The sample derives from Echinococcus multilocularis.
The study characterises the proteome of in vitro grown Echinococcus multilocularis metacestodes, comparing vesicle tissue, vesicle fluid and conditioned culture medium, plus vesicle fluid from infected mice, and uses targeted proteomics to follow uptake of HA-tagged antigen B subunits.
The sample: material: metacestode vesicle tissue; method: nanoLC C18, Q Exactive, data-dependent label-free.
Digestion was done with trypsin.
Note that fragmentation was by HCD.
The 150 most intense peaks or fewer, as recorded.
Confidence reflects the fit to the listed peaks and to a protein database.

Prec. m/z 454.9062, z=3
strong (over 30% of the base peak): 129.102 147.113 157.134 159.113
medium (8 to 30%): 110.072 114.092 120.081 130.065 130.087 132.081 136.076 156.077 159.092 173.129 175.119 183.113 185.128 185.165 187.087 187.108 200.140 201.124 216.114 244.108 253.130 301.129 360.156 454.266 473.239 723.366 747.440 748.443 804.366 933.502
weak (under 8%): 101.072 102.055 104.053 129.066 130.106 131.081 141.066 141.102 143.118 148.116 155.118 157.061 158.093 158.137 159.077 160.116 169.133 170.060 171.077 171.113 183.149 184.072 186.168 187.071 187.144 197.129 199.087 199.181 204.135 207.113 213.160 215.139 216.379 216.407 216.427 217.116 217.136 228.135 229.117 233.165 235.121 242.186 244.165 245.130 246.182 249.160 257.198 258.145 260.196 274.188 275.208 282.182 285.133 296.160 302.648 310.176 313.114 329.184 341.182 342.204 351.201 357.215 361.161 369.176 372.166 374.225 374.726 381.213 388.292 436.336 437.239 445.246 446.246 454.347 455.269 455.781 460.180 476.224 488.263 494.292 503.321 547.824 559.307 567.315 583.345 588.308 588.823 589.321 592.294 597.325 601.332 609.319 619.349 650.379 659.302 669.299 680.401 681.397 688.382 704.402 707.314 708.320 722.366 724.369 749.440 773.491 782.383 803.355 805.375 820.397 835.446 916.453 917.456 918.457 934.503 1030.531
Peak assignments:
y1: 147.113
y2: 275.208
y3: 388.292
y4: 503.321
y5: 650.379
y6: 747.440
y6^2: 374.225
y8: 933.502
b2: 187.108
y1-H2O: 129.102
y1-NH3: 130.087
y2-H2O: 257.198
a2: 159.113
int(GWG): 301.129
int(DLK): 357.215
int(PFD): 360.156
int(PFDL): 473.239
int(PFDLK): 601.332
E immonium: 102.055
F immonium: 120.081
W immonium: 159.092
y1-H2O 13C: 130.106
y1 13C: 148.116
a2 13C: 160.116
int(PFD) 13C: 361.161
y6^2 13C: 374.726
y6 13C: 748.443
y6 13C2: 749.440
y8 13C: 934.503
Best candidate: SVGWGEPFDLKK
Estimated confidence: 0.99
Other contenders: n/a
PTMs: none
Formula: C64H95N15O18
Precursor error: -0.9 ppm
Matched intensity: 35%
Cleavages seen: 8 of 11
From protein: Protein archease (EmuJ_000180400, A0A087W0C6)
Protein positions: 148-159
Taxon: Echinococcus multilocularis
Stretches of unproven order: S1-V2, G3-W4, G5-E6